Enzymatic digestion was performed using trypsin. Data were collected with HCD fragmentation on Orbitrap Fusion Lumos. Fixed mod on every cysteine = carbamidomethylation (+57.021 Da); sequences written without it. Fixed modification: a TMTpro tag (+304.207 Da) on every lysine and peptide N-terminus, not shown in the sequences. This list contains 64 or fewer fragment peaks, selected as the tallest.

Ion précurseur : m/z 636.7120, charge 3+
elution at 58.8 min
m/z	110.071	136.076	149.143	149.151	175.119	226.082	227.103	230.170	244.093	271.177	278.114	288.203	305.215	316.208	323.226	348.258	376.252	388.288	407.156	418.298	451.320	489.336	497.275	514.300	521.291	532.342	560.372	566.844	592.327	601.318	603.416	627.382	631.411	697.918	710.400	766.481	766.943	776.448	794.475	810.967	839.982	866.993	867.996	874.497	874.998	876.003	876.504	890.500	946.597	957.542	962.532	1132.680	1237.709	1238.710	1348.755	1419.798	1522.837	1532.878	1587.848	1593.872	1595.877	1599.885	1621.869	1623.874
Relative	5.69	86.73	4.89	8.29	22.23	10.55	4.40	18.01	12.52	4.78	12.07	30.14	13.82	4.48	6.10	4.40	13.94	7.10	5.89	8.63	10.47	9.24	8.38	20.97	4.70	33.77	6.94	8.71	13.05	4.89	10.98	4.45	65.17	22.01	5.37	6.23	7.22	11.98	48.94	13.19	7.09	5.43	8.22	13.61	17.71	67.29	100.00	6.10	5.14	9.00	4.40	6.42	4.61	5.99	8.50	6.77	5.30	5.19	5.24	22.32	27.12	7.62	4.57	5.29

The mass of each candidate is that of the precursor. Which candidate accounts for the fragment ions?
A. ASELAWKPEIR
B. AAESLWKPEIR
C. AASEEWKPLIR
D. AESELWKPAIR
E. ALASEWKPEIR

Chosen: E (ALASEWKPEIR). Matched b and y ion counts: 14 for A, 13 for B, 6 for C, 7 for D and 18 for E.

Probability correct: 0.99
What each peak is: 175.12 is y1; 271.18 is y2-NH3; 288.20 is y2; 305.22 is whole tag; 348.26 is a1; 376.25 is b1; 489.34 is b2; 497.28 is y4-NH3; 514.30 is y4; 560.37 is b3; 566.84 is y6++; 697.92 is b7++; 710.40 is y9++; 766.94 is y10++; 776.45 is b5; 810.97 is b9++; 946.60 is y5; 962.53 is b6; 1132.68 is y6; 1348.76 is y8; 1419.80 is y9; 1532.88 is y10